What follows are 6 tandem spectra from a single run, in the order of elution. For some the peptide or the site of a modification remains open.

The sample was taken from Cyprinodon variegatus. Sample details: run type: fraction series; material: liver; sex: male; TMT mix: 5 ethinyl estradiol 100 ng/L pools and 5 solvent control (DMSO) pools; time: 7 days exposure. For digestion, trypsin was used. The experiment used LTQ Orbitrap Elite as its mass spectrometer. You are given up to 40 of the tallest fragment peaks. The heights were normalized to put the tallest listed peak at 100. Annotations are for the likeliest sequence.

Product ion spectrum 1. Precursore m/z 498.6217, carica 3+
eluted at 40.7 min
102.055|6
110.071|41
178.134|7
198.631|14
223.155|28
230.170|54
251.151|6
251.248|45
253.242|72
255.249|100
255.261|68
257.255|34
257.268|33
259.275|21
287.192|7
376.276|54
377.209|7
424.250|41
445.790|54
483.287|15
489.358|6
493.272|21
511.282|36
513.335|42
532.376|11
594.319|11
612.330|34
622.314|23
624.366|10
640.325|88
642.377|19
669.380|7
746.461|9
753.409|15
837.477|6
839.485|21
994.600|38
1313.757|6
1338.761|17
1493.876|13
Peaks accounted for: b4 640.325, y1 376.276, tag ion 230.170, y2 513.335, b2 424.250, imm. H 110.071, b3 511.282, a4 612.330, b4-H2O 622.314, b3-H2O 493.272, y3 642.377, a3 483.287, b5 753.409, y3-H2O 624.366, b1 287.192, b5++ 377.209, imm. E 102.055
ID: [TMT6plex]-GHSELVQ[Deamidated]HK[TMT6plex]
Conf.: near certain
Chemical formula: C60[13C]8H110N16[15N]2O19
Explained intensity: 45%
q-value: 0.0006

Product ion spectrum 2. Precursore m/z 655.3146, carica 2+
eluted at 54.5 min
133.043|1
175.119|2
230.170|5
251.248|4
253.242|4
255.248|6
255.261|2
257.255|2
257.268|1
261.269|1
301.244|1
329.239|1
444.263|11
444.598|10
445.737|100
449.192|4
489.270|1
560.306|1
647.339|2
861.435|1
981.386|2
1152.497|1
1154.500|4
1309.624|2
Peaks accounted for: tag ion 230.170, y3 449.192, b4 647.339, prec 1309.624, y1 175.119, y8 981.386, a1 301.244, b3 560.306, b6 861.435, b2 489.270, imm. C(cam) 133.043, b1 329.239
ID: [TMT6plex]-VC[Carbamidomethyl]ASVDNC[Carbamidomethyl]R
Conf.: very likely
Chemical formula: C48[13C]4H89N16[15N]O18S2
Explained intensity: 14%
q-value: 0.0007
Source protein: APOBEC1 complementation factor (A0A3Q2CSH6)
Protein's organism: Cyprinodon variegatus

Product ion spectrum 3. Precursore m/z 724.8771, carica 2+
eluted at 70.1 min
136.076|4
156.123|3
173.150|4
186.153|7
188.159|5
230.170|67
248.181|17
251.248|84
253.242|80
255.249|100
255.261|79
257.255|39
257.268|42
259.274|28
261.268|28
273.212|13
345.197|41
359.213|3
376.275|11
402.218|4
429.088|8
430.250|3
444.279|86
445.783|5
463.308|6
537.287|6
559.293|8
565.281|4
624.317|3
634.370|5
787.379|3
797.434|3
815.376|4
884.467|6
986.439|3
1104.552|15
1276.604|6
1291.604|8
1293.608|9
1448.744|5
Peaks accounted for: tag ion 230.170, b1 345.197, y8 1104.552, y1 376.275, y2 463.308, y6 884.467, a3 537.287, prec 1448.744, y4 634.370, b2 402.218, b5 815.376, b3 565.281, imm. Y 136.076, b7 986.439, y5 797.434, a5 787.379
ID: [TMT6plex]-N[Deamidated]GYSYGNSK[TMT6plex]
Conf.: very likely
Chemical formula: C58[13C]8H99N13[15N]2O21
Explained intensity: 22%
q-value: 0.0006
Source protein: Serine/arginine-rich splicing factor 9 (A0A3Q2EHH1)
Protein's organism: Cyprinodon variegatus

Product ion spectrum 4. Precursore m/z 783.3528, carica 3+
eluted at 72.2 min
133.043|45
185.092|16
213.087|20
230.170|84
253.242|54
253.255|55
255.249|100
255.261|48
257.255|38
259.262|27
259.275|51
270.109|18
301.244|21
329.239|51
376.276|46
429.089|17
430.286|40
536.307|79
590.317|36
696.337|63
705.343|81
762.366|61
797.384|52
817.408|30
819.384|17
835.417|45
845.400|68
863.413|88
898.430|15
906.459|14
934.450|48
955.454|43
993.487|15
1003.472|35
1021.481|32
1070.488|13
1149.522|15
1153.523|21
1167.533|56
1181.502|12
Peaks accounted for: b6 863.413, tag ion 230.170, b4 705.343, y2 536.307, b6-H2O 845.400, y3 696.337, b5 762.366, y8 1167.533, y4 797.384, b1 329.239, b7 934.450, y1 376.276, a6 835.417, imm. C(cam) 133.043, y6 955.454, b2 430.286, b3 590.317, b8-H2O 1003.472, b8 1021.481, a1 301.244, a9 1153.523, internal PD 213.087, internal PDG 270.109, internal PD-CO 185.092, y5 898.430, y8-H2O 1149.522, a8 993.487, a7 906.459, y7 1070.488, b9 1181.502
ID: [TMT6plex]-VTC[Carbamidomethyl]DGTASC[Carbamidomethyl]PDGTTC[Carbamidomethyl]C[Carbamidomethyl]K[TMT6plex]
Conf.: near certain
Chemical formula: C86[13C]8H156N24[15N]2O35S4
Explained intensity: 74%
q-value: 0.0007
Source protein: Granulins domain-containing protein (A0A3Q2D378)
Protein's organism: Cyprinodon variegatus

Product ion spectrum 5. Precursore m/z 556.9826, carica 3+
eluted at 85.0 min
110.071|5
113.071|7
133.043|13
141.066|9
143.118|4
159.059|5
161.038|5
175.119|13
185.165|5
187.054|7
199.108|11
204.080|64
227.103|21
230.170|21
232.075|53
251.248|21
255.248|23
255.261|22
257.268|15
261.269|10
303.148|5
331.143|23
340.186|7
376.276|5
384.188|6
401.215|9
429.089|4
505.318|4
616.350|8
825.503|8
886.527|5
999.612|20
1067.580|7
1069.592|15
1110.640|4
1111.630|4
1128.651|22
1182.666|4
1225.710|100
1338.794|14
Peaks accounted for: tag ion 230.170, b4 616.350, imm. H 110.071, y1 376.276, y2 505.318
ID: [TMT6plex]-TDLGPLEAHEK[TMT6plex] as its M+1 isotope
Conf.: long shot
Close rivals: [TMT6plex]-PASQTDIPWRLR, long shot

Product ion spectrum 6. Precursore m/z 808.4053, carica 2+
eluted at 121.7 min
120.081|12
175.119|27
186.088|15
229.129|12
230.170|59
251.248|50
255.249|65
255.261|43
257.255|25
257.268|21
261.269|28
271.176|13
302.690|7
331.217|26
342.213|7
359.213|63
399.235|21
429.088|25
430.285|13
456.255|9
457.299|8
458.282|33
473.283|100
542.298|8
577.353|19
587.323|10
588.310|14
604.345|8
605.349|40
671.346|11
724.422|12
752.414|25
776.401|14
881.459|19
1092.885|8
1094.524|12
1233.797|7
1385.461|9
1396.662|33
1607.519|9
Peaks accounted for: y4 473.283, b1 359.213, tag ion 230.170, b3 605.349, b2 458.282, y1 175.119, a1 331.217, b4 752.414, y3-NH3 399.235, a3 577.353, b5 881.459, internal GQ 186.088, prec-CH4SO++ 776.401, y5 588.310, y2-NH3 271.176, a2 430.285, a4 724.422, y9-CH4SO 1094.524, imm. F 120.081, y6-CH4SO 671.346, y4-NH3 456.255
ID: [TMT6plex]-EVFFEM[Oxidation]N[Deamidated]GQLR
Conf.: very likely
Chemical formula: C69[13C]4H111N16[15N]O22S
Explained intensity: 59%